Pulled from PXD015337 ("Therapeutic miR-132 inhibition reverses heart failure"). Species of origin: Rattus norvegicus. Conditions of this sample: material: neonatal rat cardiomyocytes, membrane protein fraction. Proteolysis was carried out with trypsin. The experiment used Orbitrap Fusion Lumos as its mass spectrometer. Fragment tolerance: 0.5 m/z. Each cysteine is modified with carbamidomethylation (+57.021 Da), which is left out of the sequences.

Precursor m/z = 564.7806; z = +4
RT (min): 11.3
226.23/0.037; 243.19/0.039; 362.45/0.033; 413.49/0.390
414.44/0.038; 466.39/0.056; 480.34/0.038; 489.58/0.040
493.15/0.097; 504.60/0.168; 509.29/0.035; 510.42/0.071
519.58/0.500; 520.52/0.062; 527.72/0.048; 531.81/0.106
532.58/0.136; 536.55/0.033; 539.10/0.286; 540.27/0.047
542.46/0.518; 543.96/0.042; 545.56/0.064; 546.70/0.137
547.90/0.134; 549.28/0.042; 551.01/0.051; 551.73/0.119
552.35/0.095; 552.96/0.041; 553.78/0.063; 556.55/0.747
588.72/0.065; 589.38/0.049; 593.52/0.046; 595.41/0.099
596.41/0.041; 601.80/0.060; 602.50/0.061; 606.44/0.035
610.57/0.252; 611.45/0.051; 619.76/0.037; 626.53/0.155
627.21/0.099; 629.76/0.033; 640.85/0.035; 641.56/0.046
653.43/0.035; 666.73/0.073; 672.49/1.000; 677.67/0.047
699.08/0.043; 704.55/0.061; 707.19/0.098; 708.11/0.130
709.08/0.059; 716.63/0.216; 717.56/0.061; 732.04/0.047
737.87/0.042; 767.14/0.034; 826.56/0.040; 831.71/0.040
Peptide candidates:
#1 NQHLINQQKDPDTEEYRK (confident)
Precursor mass error: +0.1 ppm; Intensity explained: 39%; Bonds covered: 9 of 17; Protein match: Nucleoprotein TPR (Tpr, F1MA98); Protein's organism: Rattus norvegicus; Neutral mass: 2255.093 Da
Fragment matches:
y3	466.39
y4	595.41
y6++	413.49
y8++	519.58
y10++	640.85
y15+++	626.53
y16+++	672.49
b2	243.19
b4	493.15
b5	606.44
b10++	610.57
b12++	716.63
y4 iso1	596.41